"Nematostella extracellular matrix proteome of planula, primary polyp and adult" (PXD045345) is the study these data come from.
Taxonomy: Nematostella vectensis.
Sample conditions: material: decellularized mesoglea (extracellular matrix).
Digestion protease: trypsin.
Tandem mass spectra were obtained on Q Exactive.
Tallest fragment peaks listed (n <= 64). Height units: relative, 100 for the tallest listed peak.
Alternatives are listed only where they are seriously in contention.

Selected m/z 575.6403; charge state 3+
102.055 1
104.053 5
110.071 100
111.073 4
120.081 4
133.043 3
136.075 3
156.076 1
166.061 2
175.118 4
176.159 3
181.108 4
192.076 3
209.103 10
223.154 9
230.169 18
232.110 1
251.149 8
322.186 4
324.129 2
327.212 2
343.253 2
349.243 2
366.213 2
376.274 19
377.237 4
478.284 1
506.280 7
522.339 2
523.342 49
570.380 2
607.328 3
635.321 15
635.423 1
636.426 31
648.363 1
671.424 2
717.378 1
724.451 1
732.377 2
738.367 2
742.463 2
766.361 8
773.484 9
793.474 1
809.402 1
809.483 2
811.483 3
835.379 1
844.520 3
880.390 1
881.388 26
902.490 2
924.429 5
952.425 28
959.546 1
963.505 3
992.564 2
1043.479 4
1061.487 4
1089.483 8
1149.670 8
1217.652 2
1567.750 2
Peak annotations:
m/z 376.274: y1
m/z 523.342: y2
m/z 636.426: y3
m/z 773.484: y4
m/z 844.520: y5
m/z 959.546: y6
m/z 377.237: b1
m/z 506.280: b2
m/z 635.321: b3
m/z 766.361: b4
m/z 881.388: b5
m/z 952.425: b6
m/z 1089.483: b7
m/z 349.243: a1
m/z 478.284: a2
m/z 607.328: a3
m/z 738.367: a4
m/z 924.429: a6
m/z 1061.487: a7
m/z 181.108: int. AH-CO
m/z 209.103: int. AH
m/z 223.154: int. HL-CO
m/z 251.149: int. HL
m/z 322.186: int. AHL
m/z 324.129: int. N[Deamidated]AH
m/z 102.055: Imm-E
m/z 104.053: Imm-M
m/z 110.071: Imm-H
m/z 120.081: Imm-F
m/z 230.169: tag ion
m/z 111.073: Imm-H iso1
Suggested sequence: [TMT6plex]-FEEMN[Deamidated]AHLFK[TMT6plex]
Estimated confidence: 99%
Chemical formula: C74[13C]8H123N15[15N]2O21S
Intensity explained: 84%
Source protein: Heat shock protein 70 (NEMVEDRAFT_v1g195315, A7T144)
Protein positions: 302-311
Species: Nematostella vectensis
Measured neutral mass: 1723.899 Da
Order not fixed by the main ion series: none